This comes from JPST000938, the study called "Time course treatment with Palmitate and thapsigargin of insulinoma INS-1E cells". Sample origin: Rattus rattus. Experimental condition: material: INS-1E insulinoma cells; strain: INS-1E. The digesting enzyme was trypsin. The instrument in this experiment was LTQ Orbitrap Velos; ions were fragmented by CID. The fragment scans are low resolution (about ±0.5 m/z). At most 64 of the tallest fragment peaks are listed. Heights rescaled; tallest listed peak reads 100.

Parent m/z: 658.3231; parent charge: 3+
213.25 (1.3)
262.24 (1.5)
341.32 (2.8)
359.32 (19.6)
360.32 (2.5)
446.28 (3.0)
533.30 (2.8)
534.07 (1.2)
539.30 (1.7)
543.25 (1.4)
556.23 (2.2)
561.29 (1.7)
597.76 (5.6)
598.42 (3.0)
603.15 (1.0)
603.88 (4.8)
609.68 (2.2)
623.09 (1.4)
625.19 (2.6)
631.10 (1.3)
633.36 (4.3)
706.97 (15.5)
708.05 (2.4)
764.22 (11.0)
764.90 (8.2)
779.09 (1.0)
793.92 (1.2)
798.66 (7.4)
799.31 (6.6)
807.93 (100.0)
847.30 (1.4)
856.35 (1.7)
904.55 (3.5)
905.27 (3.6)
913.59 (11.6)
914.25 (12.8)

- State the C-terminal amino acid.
  Q (glutamine).

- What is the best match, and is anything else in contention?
  * [iTRAQ8plex]-RIITYNEAM[Oxidation]DSPDQ (confident, 99%)

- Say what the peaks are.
  y3 = 359.32, y4 = 446.28, b6^2 = 533.30, b8^2 = 633.36, b9^2 = 706.97, b10^2 = 764.22, b11^2 = 807.93, b13^2 = 914.25, y3-18 = 341.32, y3 isotope = 360.32

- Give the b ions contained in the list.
  b6, b8, b9, b10, b11 and b13.